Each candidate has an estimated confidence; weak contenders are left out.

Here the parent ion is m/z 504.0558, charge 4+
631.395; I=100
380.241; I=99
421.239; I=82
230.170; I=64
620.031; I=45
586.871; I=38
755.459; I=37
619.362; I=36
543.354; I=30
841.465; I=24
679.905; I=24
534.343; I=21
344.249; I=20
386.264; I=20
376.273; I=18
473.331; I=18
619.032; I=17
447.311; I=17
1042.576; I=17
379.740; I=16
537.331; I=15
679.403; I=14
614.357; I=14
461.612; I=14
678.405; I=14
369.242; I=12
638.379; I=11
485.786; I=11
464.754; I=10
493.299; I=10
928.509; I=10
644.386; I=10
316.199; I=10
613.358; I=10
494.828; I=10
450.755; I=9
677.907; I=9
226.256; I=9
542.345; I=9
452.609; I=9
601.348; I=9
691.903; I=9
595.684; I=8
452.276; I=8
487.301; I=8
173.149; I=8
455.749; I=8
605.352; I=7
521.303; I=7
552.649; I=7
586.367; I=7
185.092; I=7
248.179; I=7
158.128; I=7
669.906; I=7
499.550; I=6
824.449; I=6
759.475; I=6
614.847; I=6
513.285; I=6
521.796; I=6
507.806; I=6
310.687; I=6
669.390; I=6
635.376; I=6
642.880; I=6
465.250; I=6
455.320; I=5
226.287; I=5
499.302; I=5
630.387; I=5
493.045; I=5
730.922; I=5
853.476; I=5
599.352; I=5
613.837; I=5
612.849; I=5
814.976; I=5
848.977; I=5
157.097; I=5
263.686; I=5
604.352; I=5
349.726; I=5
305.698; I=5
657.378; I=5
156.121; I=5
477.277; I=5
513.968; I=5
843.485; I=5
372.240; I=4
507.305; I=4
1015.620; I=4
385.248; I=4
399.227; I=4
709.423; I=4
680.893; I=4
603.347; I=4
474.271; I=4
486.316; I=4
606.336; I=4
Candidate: [+229.1629]-RPATADSPK[+229.1629]PSAK[+229.1629]
How sure: secure
Precursor mass error: -2.3 ppm; Share of listed intensity explained: 45%; Bond coverage: 10 of 12; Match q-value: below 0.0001; From protein: Protein ENL (MLLT1, Q03111); Precursor neutral mass: 2012.194 Da; Order taken from the database: P2-T4
Annotation: 230.170 [tag ion] | 316.199 [y(4)++] | 376.273 [y(1)+] | 386.264 [b(1)+] | 421.239 [b(6)++] | 447.311 [y(2)+] | 455.749 [b(7)-H2O++] | 461.612 [b(9)+++] | 464.754 [b(7)++] | 486.316 [y(5)-NH3++] | 494.828 [y(5)++] | 499.550 [prec-H2O++++] | 513.285 [b(8)++] | 534.343 [y(3)+] | 537.331 [b(3)-NH3+] | 542.345 [int. SPK[+229.1629]] | 543.354 [y(6)++] | 586.871 [y(7)++] | 631.395 [y(4)+] | 635.376 [y(8)-H2O++] | 638.379 [b(4)-NH3+] | 644.386 [y(8)++] | 657.378 [int. DSPK[+229.1629]] | 679.905 [y(9)++] | 691.903 [b(9)++] | 709.423 [b(5)-NH3+] | 824.449 [b(6)-NH3+] | 841.465 [b(6)+] | 928.509 [b(7)+]

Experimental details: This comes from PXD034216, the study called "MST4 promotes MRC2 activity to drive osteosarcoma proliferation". Biological source: Homo sapiens. Experimental condition: strain: SaOS-2; material: osteosarcoma cells; tmt mix: MST4 overexpression and empty vector control, three replicates each. Cleavage enzyme: trypsin. The measurements used Orbitrap Fusion as the mass spectrometer and HCD for fragmentation.